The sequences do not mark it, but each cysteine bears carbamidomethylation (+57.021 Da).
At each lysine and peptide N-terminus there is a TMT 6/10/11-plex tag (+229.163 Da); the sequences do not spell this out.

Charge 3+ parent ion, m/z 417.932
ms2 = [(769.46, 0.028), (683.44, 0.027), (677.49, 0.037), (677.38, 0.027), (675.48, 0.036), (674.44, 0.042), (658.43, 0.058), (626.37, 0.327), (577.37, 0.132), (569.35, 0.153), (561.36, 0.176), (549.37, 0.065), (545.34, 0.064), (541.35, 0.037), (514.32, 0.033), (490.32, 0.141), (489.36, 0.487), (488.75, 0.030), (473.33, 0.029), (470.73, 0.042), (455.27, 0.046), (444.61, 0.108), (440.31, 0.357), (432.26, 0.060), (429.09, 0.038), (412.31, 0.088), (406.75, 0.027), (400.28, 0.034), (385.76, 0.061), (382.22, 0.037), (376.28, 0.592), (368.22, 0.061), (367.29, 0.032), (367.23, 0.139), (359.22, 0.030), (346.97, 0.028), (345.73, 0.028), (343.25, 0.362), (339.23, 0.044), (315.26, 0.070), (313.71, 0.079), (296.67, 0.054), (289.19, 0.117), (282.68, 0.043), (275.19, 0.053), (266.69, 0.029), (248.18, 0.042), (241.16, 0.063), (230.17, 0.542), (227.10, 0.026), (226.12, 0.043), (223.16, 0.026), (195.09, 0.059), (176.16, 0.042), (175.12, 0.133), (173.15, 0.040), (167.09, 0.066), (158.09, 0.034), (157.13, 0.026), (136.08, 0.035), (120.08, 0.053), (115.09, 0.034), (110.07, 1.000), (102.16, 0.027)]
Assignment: LPEGHLK - 99%
Chemical formula: C52[13C]8H100N12[15N]2O14; Cleavages seen: 6 of 6; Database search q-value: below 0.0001; From protein: Heat shock 70 kDa protein 12A (Hspa12a, A0A8I6A691); Location: 346-352; Stretches of unproven order: none
Assignments: imm. H = 110.07, internal GH-CO = 167.09, internal GH = 195.09, internal PE = 227.10, tag ion = 230.17, y3++ = 313.71, a1+ = 315.26, b1+ = 343.25, y1+ = 376.28, b5++ = 382.22, y5++ = 406.75, a2+ = 412.31, b2+ = 440.31, y6++ = 455.27, y2+ = 489.36, a3+ = 541.35, b3+ = 569.35, b4+ = 626.37, y4+ = 683.44

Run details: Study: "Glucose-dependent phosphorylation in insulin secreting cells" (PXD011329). The analysed material came from Rattus norvegicus. The sample: strain: INS-1E; material: cell lysate; medium: Krebs-Ringer bicarbonate HEPES buffer; multiplexed conditions: high glucose 16.7 mM and low glucose 2.5 mM at 5, 30 and 60 min. Enzymatic digestion was performed using trypsin. MS/MS acquired on LTQ Orbitrap Elite.